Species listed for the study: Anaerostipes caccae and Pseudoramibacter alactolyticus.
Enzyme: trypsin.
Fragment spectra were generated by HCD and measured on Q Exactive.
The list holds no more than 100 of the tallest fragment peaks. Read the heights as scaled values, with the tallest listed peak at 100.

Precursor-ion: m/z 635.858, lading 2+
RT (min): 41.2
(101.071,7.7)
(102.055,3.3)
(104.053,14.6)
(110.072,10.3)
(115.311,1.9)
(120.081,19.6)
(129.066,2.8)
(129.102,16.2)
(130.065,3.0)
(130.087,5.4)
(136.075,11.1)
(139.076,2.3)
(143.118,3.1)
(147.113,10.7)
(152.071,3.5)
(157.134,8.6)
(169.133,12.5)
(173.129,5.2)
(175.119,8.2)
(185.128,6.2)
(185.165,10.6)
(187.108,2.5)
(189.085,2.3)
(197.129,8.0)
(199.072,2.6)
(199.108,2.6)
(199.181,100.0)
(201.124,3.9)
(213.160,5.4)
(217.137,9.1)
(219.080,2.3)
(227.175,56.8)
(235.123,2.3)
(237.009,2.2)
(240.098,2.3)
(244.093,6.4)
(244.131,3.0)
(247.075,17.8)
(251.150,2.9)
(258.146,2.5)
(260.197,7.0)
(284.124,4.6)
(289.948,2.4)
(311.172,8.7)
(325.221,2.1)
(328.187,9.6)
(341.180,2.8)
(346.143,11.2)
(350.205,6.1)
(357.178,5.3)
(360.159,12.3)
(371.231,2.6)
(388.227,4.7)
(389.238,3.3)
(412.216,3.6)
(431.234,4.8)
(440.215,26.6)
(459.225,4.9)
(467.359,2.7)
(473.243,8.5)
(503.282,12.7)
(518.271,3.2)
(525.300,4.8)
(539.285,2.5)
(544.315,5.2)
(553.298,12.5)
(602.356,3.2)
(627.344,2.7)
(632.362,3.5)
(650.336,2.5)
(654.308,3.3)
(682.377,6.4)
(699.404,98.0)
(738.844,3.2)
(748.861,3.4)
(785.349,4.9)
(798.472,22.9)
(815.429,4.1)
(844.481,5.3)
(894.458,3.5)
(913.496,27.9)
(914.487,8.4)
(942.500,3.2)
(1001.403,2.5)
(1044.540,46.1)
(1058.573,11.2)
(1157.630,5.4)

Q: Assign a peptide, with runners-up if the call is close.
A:
* LLMDVPVNEIK	0.99

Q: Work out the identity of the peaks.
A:
102.055 imm(E)
104.053 imm(M)
129.102 y1-H2O
130.087 y1-NH3
147.113 y1
169.133 internal VP-CO
197.129 internal VP
199.181 a2
219.080 internal MD-CO
227.175 b2
244.093 internal NE
247.075 internal MD
260.197 y2
311.172 internal PVN
346.143 internal MDV
350.205 y6++
357.178 internal NEI
360.159 internal LMD
371.231 y3-H2O
389.238 y3
440.215 internal PVNE
459.225 internal LMDV
473.243 b4
503.282 y4
553.298 internal PVNEI
602.356 y5
627.344 precursor-NH3++
682.377 y6-NH3
699.404 y6
798.472 y7
913.496 y8
1044.540 y9
1157.630 y10

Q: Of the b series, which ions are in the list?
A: b2 and b4.